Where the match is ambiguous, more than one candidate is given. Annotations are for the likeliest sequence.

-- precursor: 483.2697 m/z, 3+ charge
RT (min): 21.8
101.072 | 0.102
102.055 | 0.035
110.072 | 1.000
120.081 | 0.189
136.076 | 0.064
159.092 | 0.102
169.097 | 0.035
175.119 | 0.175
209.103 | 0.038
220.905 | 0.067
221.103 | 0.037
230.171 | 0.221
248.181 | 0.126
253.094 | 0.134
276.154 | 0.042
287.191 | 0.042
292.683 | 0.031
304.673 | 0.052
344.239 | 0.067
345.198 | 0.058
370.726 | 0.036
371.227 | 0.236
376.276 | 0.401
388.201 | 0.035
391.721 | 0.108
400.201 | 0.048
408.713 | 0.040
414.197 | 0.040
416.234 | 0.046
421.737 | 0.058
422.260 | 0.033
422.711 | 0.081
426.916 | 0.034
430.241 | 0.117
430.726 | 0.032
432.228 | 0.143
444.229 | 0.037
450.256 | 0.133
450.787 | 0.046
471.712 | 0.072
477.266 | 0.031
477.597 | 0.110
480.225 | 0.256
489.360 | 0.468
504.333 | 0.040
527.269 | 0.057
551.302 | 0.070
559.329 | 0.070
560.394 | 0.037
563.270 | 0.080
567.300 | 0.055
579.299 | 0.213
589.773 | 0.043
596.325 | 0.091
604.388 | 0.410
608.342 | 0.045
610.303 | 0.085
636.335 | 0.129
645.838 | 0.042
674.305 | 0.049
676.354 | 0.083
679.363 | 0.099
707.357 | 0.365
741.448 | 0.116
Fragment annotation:
376.276  y1
489.360  y2
604.388  y3
741.448  y4
371.227  y4(2+)
345.198  b1
432.228  b2
579.299  b3
707.357  b4
422.711  b5(2+)
480.225  b6(2+)
414.197  b5-17(2+)
471.712  b6-17(2+)
551.302  a3
679.363  a4
477.266  precursor-18(3+)
477.597  precursor-17(3+)
253.094  internal-HD
101.072  imm. Q
110.072  imm. H
120.081  imm. F
230.171  intact tag
Peptide candidates:
#1 [TMT6plex]-DSFQHDLK[TMT6plex]	0.99
Modified residues: a TMT 6/10/11-plex tag on the N-terminus and a TMT 6/10/11-plex tag on K8 | Formula: C59[13C]8H104N14[15N]2O19 | Matched intensity: 65% | Source protein: Response regulator (DQK91_20155, A0A6P1ZEZ2) | Protein's organism: Oceanidesulfovibrio marinus | Specificity: one end was not made by the enzyme

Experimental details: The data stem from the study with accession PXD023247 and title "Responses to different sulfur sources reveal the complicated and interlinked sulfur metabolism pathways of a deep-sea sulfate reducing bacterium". The specimen is from Oceanidesulfovibrio marinus. Proteins were proteolysed with trypsin. Mass spectrometer Q Exactive Plus, fragmentation HCD.